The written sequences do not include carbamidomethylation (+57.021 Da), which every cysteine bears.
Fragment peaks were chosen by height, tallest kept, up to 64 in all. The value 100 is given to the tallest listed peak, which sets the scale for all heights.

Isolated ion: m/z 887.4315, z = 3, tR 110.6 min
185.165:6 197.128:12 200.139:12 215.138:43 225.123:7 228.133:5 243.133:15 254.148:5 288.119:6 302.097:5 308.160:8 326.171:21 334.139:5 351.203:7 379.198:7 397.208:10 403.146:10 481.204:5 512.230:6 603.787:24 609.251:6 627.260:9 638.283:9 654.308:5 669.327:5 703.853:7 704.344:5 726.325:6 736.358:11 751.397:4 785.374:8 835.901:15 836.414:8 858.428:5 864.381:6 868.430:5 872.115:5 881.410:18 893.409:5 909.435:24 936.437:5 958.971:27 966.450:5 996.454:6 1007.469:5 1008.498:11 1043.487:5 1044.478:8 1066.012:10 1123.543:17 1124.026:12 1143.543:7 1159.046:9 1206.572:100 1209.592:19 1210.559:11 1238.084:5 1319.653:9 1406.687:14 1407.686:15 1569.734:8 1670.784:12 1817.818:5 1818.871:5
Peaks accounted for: 1206.572 (y10) | 215.138 (a2) | 958.971 (y16^2+) | 909.435 (y15^2+) | 603.787 (y10^2+) | 326.171 (b3-18) | 1209.592 (y21^2+) | 881.410 (y7) | 1123.543 (y19^2+) | 1407.686 (y12 13C) | 835.901 (y14^2+) | 243.133 (b2) | 1406.687 (y12) | 1670.784 (y14) | 1008.498 (y17^2+) | 397.208 (b4-18) | 1066.012 (y18^2+) | 403.146 (int(TADD)) | 1159.046 (y20^2+) | 627.260 (b6-18) | 638.283 (y5) | 1319.653 (y11) | 1569.734 (y13) | 785.374 (y13^2+) | 225.123 (b2-18) | 703.853 (y12^2+) | 288.119 (int(TAD)) | 512.230 (b5-18) | 864.381 (y7-17) | 996.454 (y8) | 726.325 (b7-18) | 302.097 (int(ADD))
Assignment: ELTADDVVFTYSIPLDKDYNGER (confidence 0.99)
Modifications: none
Precursor error: +2.8 ppm
Matched intensity: 71%
Bonds covered: 15 of 22
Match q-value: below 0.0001
Source protein: AppA (BATR1942_03325, A0ABM5LVI0)
Residues: 119-141
Organism: Bacillus atrophaeus
Observed mass: 2659.273 Da

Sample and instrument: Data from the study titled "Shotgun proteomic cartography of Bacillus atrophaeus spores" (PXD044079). This sample is of Bacillus atrophaeus ATCC 9372 origin. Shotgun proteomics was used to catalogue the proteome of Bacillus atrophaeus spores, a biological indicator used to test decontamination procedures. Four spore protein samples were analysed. The sample: strain: ATCC 9372; material: spores; extract: SDS-PAGE single band, trypsin digest. Enzymatic digestion was performed using trypsin. Note that the instrument was Q Exactive HF.